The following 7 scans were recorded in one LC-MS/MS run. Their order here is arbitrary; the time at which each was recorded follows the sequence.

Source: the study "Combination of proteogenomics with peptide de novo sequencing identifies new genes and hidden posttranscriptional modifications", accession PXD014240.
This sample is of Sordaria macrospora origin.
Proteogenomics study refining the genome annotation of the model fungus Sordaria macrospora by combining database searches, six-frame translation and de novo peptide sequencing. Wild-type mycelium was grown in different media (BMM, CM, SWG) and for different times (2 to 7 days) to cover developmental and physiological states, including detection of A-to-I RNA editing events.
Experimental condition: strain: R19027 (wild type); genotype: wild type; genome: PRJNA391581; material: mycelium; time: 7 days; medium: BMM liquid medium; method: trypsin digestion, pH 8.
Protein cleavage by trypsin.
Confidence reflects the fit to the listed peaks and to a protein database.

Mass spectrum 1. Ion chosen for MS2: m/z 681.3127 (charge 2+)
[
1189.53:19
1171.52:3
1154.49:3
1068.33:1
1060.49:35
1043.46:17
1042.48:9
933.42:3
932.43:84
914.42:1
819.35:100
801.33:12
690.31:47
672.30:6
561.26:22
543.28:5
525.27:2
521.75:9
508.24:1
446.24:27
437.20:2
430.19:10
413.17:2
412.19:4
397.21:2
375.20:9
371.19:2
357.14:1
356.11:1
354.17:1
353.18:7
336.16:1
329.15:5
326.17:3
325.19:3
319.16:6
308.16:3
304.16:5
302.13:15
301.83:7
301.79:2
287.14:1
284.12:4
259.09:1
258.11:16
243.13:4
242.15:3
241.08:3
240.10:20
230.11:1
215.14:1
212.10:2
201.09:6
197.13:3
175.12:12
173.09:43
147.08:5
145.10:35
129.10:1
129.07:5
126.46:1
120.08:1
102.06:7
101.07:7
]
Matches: {"TAEQLEEDAAER": "near certain, 99%"}
Explained peaks:
- y1, 175.12
- y2, 304.16
- y3, 375.20
- y4, 446.24
- y5, 561.26
- y6, 690.31
- y7, 819.35
- y8, 932.43
- y9, 1060.49
- y10, 1189.53
- b2, 173.09
- b3, 302.13
- b4, 430.19
- b5, 543.28
- y2-NH3, 287.14
- y7-H2O, 801.33
- y8-H2O, 914.42
- y9-H2O, 1042.48
- y9-NH3, 1043.46
- y9-H2O++, 521.75
- y10-H2O, 1171.52
- b3-H2O, 284.12
- b4-H2O, 412.19
- b4-NH3, 413.17
- b5-H2O, 525.27
- a2, 145.10
- precursor-H2O++, 672.30
- internal AE, 201.09
- internal LE-CO, 215.14
- internal EQ-CO, 230.11
- internal EQ-H2O, 240.10
- internal EE-H2O, 241.08
- internal QL, 242.15
- internal LE, 243.13
- internal EQ, 258.11
- internal EE, 259.09
- internal AEQ, 329.15
- internal EQL-H2O, 353.18
- internal EQL, 371.19
- Q immonium, 101.07
- E immonium, 102.06
Elution time: 19.7 minutes

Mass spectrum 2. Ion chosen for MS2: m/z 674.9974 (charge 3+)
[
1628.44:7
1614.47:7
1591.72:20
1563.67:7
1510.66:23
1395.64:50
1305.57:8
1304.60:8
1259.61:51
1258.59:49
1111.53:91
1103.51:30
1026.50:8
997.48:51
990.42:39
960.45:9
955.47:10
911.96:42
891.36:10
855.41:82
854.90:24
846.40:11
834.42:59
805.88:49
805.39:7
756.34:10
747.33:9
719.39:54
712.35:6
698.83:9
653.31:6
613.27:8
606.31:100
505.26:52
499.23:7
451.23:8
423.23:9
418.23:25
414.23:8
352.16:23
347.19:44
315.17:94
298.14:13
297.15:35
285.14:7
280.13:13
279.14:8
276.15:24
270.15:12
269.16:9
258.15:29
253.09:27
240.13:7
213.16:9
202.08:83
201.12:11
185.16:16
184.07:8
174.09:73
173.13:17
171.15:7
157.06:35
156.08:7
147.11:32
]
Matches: {"NSLVVDHFNYDITSAAEK": "near certain, 99%"}
Explained peaks:
- y2, 276.15
- y3, 347.19
- y4, 418.23
- y5, 505.26
- y6, 606.31
- y7, 719.39
- y8, 834.42
- y9, 997.48
- y10, 1111.53
- y11, 1258.59
- y12, 1395.64
- y13, 1510.66
- y14++, 805.39
- y15++, 854.90
- b2, 202.08
- b3, 315.17
- b4, 414.23
- b9, 1026.50
- b11, 1304.60
- y2-H2O, 258.15
- y13-NH3++, 747.33
- y14-H2O, 1591.72
- y15-NH3++, 846.40
- b2-H2O, 184.07
- b3-H2O, 297.15
- b3-NH3, 298.14
- a2, 174.09
- internal SL-CO, 173.13
- internal LV-CO, 185.16
- internal SL, 201.12
- internal LV, 213.16
- internal DH, 253.09
- internal HF, 285.14
- internal VDH, 352.16
- internal VVDH, 451.23
- internal VDHF, 499.23
Elution time: 53.9 minutes

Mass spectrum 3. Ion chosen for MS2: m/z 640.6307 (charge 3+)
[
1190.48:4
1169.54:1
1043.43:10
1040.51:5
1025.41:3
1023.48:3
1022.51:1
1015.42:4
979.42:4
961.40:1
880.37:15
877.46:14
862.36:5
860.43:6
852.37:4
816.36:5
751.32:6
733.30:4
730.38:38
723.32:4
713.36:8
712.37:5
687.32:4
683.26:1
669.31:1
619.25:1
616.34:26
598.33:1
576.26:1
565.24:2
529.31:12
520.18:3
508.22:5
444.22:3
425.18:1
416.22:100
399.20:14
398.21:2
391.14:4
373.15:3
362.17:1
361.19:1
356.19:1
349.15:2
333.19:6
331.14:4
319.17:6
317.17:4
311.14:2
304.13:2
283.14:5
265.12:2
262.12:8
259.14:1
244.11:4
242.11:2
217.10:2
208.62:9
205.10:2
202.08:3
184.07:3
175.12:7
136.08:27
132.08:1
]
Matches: {"FGGVM(+15.99)GWEYFNSLPGSR": "near certain, 99%"}
Explained peaks:
- y1, 175.12
- y3, 319.17
- y4, 416.22
- y4++, 208.62
- y5, 529.31
- y6, 616.34
- y7, 730.38
- y8, 877.46
- y9, 1040.51
- b2, 205.10
- b3, 262.12
- b4, 361.19
- b5, 508.22
- b6, 565.24
- b7, 751.32
- b8, 880.37
- b9, 1043.43
- b10, 1190.48
- y4-H2O, 398.21
- y4-NH3, 399.20
- y6-H2O, 598.33
- y7-H2O, 712.37
- y7-NH3, 713.36
- y8-NH3, 860.43
- y9-H2O, 1022.51
- y9-NH3, 1023.48
- y11-H2O++, 669.31
- b3-H2O, 244.11
- b5-CH4SO, 444.22
- b7-CH4SO, 687.32
- b7-H2O, 733.30
- b8-CH4SO, 816.36
- b8-H2O, 862.36
- b9-H2O, 1025.41
- a4, 333.19
- a8, 852.37
- internal NS-H2O, 184.07
- internal NS, 202.08
- internal PGS, 242.11
- internal YF-CO, 283.14
- internal GVM(+15.99), 304.13
- internal YF, 311.14
- internal FNS-H2O, 331.14
- internal FNS, 349.15
- internal GWE, 373.15
- internal M(+15.99)GW, 391.14
- internal YFN, 425.18
- internal M(+15.99)GWE, 520.18
- Y immonium, 136.08
Elution time: 76.4 minutes

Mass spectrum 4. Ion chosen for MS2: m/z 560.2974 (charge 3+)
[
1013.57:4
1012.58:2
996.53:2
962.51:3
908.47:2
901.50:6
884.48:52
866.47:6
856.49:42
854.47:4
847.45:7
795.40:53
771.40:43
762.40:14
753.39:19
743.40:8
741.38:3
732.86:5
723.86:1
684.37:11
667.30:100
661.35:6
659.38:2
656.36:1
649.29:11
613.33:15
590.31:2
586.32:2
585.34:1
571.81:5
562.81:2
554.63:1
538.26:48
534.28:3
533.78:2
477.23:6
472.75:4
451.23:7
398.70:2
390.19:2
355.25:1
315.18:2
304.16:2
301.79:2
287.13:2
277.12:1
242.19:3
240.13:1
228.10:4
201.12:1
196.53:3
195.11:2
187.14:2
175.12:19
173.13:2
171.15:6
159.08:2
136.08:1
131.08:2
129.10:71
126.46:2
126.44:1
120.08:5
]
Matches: {"VVREEASLKESFER": "near certain, 99%"}
Explained peaks:
- y1, 175.12
- y2, 304.16
- y3, 451.23
- y4, 538.26
- y5, 667.30
- y6, 795.40
- y7, 908.47
- y9++, 533.78
- b3, 355.25
- b5, 613.33
- b6, 684.37
- b7, 771.40
- b8, 884.48
- b9, 1012.58
- y2-NH3, 287.13
- y5-H2O, 649.29
- b7-H2O, 753.39
- b8-H2O, 866.47
- a2, 171.15
- a5, 585.34
- a7, 743.40
- a8, 856.49
- internal AS-CO, 131.08
- internal AS, 159.08
- internal SL-CO, 173.13
- internal SL, 201.12
- internal LK, 242.19
- internal FE, 277.12
- F immonium, 120.08
Elution time: 20.3 minutes

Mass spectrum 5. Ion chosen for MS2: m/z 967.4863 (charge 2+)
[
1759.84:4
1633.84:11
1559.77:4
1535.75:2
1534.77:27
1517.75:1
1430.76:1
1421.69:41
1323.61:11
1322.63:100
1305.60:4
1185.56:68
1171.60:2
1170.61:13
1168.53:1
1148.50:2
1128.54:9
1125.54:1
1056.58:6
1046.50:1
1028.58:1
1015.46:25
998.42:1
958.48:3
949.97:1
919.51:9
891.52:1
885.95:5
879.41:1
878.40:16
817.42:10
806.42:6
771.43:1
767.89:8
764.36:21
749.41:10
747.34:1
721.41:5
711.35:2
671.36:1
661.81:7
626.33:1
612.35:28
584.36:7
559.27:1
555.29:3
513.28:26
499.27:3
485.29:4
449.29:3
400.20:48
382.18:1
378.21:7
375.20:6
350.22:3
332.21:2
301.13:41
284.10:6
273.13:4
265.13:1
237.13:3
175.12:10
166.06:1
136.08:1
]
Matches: {"YHVLVHGLHNPYEAER": "near certain, 99%"}
Explained peaks:
- y1, 175.12
- y3, 375.20
- y6, 764.36
- y7, 878.40
- y8, 1015.46
- y9, 1128.54
- y10, 1185.56
- y11, 1322.63
- y11++, 661.81
- y12, 1421.69
- y12++, 711.35
- y13, 1534.77
- y13++, 767.89
- y14, 1633.84
- y14++, 817.42
- y15++, 885.95
- b2, 301.13
- b3, 400.20
- b4, 513.28
- b5, 612.35
- b6, 749.41
- b7, 806.42
- b8, 919.51
- b9, 1056.58
- b10, 1170.61
- b13, 1559.77
- b15, 1759.84
- y6-NH3, 747.34
- y10-NH3, 1168.53
- y11-NH3, 1305.60
- y13-NH3, 1517.75
- b3-H2O, 382.18
- a2, 273.13
- a4, 485.29
- a5, 584.36
- a6, 721.41
- a8, 891.52
- a9, 1028.58
- precursor-H2O++, 958.48
- internal HV, 237.13
- internal HVL, 350.22
- internal HVLV, 449.29
- Y immonium, 136.08
Elution time: 27.7 minutes

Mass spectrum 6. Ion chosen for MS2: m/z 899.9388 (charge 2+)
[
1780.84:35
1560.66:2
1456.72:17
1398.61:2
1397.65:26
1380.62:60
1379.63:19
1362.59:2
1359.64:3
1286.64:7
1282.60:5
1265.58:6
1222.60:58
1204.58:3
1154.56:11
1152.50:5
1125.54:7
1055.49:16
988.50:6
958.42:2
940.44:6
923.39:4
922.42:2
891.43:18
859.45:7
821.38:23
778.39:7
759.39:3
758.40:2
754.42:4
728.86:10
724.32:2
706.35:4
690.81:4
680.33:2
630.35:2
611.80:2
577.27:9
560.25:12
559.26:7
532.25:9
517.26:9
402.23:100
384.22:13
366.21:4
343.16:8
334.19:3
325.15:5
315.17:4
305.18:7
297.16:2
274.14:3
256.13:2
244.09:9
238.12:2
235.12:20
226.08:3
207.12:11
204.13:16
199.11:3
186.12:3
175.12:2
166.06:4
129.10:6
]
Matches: {"QDVPHPHETQLDPTGK": "near certain, 99%"}
Explained peaks:
- y2, 204.13
- y3, 305.18
- y4, 402.23
- y5, 517.26
- y6, 630.35
- y7, 758.40
- y8, 859.45
- y9, 988.50
- y10, 1125.54
- y11, 1222.60
- y11++, 611.80
- y12, 1359.64
- y12++, 680.33
- y13, 1456.72
- y13++, 728.86
- y14++, 778.39
- b2, 244.09
- b3, 343.16
- b5, 577.27
- b8, 940.44
- b11, 1282.60
- b12, 1397.65
- y1-H2O, 129.10
- y2-H2O, 186.12
- y4-H2O, 384.22
- y11-H2O, 1204.58
- b2-H2O, 226.08
- b3-H2O, 325.15
- b5-H2O, 559.26
- b5-NH3, 560.25
- b8-H2O, 922.42
- b8-NH3, 923.39
- b10-NH3, 1152.50
- b11-NH3, 1265.58
- b12-H2O, 1379.63
- b12-NH3, 1380.62
- b12-NH3++, 690.81
- a3, 315.17
- precursor-NH3++, 891.43
- internal PT, 199.11
- internal PH-CO, 207.12
- internal PH, 235.12
- internal PTG-H2O, 238.12
- internal PTG, 256.13
- internal VPH, 334.19
- internal PHETQL, 706.35
Elution time: 18.8 minutes

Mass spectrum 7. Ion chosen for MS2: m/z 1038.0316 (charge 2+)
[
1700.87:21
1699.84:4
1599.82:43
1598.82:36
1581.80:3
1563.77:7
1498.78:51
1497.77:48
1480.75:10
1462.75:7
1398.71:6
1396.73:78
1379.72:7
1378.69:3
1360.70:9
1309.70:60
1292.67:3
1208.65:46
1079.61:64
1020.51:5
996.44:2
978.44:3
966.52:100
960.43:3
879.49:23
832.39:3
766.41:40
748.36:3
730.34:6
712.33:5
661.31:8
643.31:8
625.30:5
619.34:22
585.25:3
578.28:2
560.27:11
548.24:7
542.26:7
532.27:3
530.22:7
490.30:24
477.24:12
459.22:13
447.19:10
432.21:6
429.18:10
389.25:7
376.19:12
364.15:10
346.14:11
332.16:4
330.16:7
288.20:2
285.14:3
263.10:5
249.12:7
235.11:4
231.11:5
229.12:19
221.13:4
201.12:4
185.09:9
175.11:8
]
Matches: {"IDFTTTSTEISLFETTIR": "near certain, 99%"}
Explained peaks:
- y2, 288.20
- y3, 389.25
- y4, 490.30
- y5, 619.34
- y6, 766.41
- y7, 879.49
- y8, 966.52
- y9, 1079.61
- y10, 1208.65
- y11, 1309.70
- y12, 1396.73
- y13, 1497.77
- y14, 1598.82
- b2, 229.12
- b3, 376.19
- b4, 477.24
- b5, 578.28
- b9, 996.44
- y11-NH3, 1292.67
- y13-NH3, 1480.75
- y14-NH3, 1581.80
- b4-H2O, 459.22
- b5-H2O, 560.27
- b6-H2O, 661.31
- b9-H2O, 978.44
- a2, 201.12
- internal FT-CO, 221.13
- internal FT-H2O, 231.11
- internal DF-CO, 235.11
- internal FT, 249.12
- internal DF, 263.10
- internal EIS, 330.16
- internal DFT-H2O, 346.14
- internal DFT, 364.15
- y13 M+1, 1498.78
- y14 M+1, 1599.82
Elution time: 92.6 minutes